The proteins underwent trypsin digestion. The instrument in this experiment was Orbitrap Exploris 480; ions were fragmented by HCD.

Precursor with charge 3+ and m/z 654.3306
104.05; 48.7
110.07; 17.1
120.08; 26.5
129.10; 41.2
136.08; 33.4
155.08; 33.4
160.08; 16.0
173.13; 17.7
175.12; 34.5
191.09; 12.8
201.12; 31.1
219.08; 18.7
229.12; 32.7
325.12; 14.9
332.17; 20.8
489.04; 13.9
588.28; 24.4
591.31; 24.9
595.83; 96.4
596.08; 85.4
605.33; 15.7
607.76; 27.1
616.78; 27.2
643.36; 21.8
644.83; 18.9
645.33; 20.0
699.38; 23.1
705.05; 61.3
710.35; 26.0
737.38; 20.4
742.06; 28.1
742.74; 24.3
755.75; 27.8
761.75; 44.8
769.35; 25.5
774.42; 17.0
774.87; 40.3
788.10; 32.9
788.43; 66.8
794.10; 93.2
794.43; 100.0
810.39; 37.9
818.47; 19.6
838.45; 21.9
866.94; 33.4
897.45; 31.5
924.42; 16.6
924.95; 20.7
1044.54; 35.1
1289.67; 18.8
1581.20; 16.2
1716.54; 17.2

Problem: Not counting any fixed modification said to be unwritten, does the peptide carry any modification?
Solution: No, none to report.

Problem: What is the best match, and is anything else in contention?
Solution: LDLAEMLMFKDNHIDR
Conf.: 0.99
Lower-ranked matches: none

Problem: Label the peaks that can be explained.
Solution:
M immonium	104.05
H immonium	110.07
F immonium	120.08
y1	175.12
a2	201.12
b2	229.12
y9^2+	588.28
y10^2+	644.83
b11-18^2+	645.33
y11^2+	710.35
y6	769.35
y12^2+	774.87
y13^2+	810.39
y14^2+	866.94
y7	897.45
y8	1044.54

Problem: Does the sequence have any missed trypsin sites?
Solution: Yes; the enzyme missed 1, after K10.

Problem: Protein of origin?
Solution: nicotinate-nucleotide diphosphorylase (carboxylating) (nadC, A0A4P6HKR6, Solidesulfovibrio carbinolicus), residues 167 to 182.

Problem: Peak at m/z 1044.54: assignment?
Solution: The peak at m/z 1044.54 comes from y8, that is, the last 8 residues (FKDNHIDR), charge 1+.

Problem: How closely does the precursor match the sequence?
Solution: A theoretical m/z of 654.3255 puts the error at +7.8 ppm.